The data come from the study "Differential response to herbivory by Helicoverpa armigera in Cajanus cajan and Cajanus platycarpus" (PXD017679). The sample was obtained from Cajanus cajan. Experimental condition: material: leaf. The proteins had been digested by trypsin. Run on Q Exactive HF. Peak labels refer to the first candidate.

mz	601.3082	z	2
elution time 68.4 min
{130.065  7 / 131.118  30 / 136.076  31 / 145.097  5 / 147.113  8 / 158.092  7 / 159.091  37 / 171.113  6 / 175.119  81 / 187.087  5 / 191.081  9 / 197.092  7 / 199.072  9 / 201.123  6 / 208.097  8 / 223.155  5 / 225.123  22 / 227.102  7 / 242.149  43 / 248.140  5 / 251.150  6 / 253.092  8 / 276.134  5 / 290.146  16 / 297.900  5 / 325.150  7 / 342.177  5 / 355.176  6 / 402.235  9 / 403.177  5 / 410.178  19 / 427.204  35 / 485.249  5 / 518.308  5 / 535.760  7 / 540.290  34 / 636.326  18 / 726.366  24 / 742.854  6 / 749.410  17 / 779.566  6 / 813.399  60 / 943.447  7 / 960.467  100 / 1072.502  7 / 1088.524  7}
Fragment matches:
mz,ion
175.119,y1 +R
290.146,y2 +D
427.204,y3 +H
540.290,y4 +I
726.366,y5 +W
813.399,y6 +S
960.467,y7 +F
1088.524,y8 +Q
242.149,b2 +IQ
158.092,y1-NH3
410.178,y3-NH3
355.176,y5-NH3(2+)
943.447,y7-NH3
535.760,y8-H2O(2+)
225.123,b2-NH3
223.155,int. IH-CO
248.140,int. QF-CO
251.150,int. IH
253.092,int. HD
276.134,int. QF
159.091,W immonium
Ranked matches:
1. IQFSWIHDR (99%)
Mods: none
Molecular formula: C56H80N16O14
Calculated monoisotopic mass: 1200.6040 Da
Precursor mass error: -1.8 ppm
Explained intensity: 69%
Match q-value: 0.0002
Source protein: Acyl-[acyl-carrier-protein] desaturase (KK1_043936, A0A151QXP9)
Position in protein: 379-387
Protein's organism: Cajanus cajan
Neutral mass: 1200.602 Da
Order not fixed by the main ion series: none